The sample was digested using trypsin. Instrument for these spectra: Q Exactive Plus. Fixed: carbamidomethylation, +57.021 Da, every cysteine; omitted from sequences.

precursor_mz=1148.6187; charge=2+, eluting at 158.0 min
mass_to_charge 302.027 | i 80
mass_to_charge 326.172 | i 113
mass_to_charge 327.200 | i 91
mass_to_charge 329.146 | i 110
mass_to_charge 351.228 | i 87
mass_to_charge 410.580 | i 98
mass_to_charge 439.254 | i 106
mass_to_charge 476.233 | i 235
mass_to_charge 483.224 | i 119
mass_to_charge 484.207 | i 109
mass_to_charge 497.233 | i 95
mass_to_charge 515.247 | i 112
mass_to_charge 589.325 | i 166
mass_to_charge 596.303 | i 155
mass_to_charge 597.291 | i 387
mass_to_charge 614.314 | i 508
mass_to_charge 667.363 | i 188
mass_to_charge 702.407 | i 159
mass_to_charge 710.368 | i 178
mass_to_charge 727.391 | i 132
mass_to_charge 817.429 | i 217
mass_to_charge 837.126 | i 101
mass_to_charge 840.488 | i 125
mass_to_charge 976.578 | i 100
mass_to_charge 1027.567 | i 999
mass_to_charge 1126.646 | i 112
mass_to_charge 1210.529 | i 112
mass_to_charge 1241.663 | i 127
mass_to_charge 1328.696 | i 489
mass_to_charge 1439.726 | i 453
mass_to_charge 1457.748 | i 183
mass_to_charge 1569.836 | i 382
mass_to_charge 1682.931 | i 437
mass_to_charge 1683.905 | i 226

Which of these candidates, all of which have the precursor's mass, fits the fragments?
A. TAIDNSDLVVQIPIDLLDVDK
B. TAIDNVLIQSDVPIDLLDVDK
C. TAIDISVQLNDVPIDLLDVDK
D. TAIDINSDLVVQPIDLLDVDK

B = TAIDNVLIQSDVPIDLLDVDK.

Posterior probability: 99%
Fragment assignments: int(PID) (326.172); int(NVL) (327.200); int(DNV) (329.146); int(PIDL) (439.254); y4 (476.233); b5-H2O (497.233); b5 (515.247); y5 (589.325); b6-H2O (596.303); b6-NH3 (597.291); b6 (614.314); int(PIDLLD) (667.363); y6 (702.407); b7-NH3 (710.368); b7 (727.391); y7 (817.429); b8 (840.488); y9 (1027.567); y10 (1126.646); y11 (1241.663); y12 (1328.696); y13-NH3 (1439.726); y14 (1569.836); y15 (1682.931)